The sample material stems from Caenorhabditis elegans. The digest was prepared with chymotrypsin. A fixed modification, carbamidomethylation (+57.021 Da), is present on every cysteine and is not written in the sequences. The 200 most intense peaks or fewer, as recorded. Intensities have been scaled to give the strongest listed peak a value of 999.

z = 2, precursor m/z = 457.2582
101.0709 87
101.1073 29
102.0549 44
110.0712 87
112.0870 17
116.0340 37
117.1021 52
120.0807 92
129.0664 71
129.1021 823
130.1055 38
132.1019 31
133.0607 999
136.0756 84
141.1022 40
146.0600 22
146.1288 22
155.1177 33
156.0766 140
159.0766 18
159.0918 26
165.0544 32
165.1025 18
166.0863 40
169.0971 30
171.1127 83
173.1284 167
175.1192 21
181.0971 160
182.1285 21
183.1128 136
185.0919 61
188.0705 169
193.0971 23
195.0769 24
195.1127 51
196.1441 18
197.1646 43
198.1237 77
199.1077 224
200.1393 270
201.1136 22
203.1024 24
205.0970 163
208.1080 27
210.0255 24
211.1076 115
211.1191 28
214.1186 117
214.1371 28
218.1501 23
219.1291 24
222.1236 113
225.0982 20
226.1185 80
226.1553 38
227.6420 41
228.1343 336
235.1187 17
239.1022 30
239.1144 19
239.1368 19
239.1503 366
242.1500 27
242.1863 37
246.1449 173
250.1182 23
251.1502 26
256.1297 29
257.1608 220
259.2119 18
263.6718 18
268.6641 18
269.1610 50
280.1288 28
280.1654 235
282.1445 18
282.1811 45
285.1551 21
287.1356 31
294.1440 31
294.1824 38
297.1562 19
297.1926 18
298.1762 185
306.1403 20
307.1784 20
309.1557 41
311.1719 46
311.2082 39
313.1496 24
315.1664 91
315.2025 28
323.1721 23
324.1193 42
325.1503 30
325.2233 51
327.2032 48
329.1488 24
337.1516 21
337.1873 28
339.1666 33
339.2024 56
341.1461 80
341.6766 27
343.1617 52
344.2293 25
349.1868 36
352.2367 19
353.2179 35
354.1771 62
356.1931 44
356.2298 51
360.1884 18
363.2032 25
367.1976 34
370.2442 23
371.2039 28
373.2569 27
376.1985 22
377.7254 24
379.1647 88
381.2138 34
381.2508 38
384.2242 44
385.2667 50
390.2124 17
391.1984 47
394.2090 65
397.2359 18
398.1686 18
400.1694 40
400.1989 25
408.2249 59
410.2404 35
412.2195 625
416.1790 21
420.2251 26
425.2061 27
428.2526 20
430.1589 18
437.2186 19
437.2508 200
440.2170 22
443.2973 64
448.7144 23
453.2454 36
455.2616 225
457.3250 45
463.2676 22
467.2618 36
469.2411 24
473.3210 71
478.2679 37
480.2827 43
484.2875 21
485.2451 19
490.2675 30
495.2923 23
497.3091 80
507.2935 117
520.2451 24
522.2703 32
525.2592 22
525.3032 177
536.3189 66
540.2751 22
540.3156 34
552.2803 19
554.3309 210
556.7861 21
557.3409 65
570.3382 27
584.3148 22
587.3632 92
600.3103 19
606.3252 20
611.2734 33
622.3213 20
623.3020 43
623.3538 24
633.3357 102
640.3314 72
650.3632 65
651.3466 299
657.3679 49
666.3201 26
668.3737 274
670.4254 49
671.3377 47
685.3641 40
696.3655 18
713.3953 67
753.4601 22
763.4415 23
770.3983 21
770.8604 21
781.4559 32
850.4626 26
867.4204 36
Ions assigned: y(1) at 133.0607 | y(2) at 246.1449 | y(3) at 360.1884 | b(2) at 257.1608 | b(4) at 455.2616 | b(4) 2+ at 228.1343 | b(5) at 554.3309 | b(6) at 668.3737 | b(7) at 781.4559 | y(1)-NH3 at 116.0340 | y(3)-NH3 at 343.1617 | y(6)-NH3 at 640.3314 | b(2)-H2O at 239.1503 | b(3)-NH3 at 337.1873 | b(4)-H2O at 437.2508 | b(4)-H2O 2+ at 219.1291 | b(5)-H2O at 536.3189 | b(5)-H2O 2+ at 268.6641 | b(6)-H2O at 650.3632 | b(6)-NH3 at 651.3466 | b(7)-H2O at 763.4415 | a(1) at 101.1073 | a(7) at 753.4601 | PTV-H2O internal at 280.1654 | TVN-H2O internal at 297.1562 | PTV internal at 298.1762 | TVN internal at 315.1664 | VNL internal at 327.2032 | PTVN internal at 412.2195 | TVNL internal at 428.2526 | PTVNL internal at 525.3032 | imm Q at 101.0709
Assignment: KQPTVNLN - 0.99
Mods: none
Formula: C39H68N12O13
Calculated mass: 912.5029 Da
Mass error: -1.1 ppm
Share of listed intensity explained: 39%
Bond coverage: 5 of 7
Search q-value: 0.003
From protein: Small ribosomal subunit protein uS17 (rps-11, Q20206)
Species: Caenorhabditis elegans
Specificity: one end was not made by the enzyme
Order taken from the database: K1-Q2, P3-T4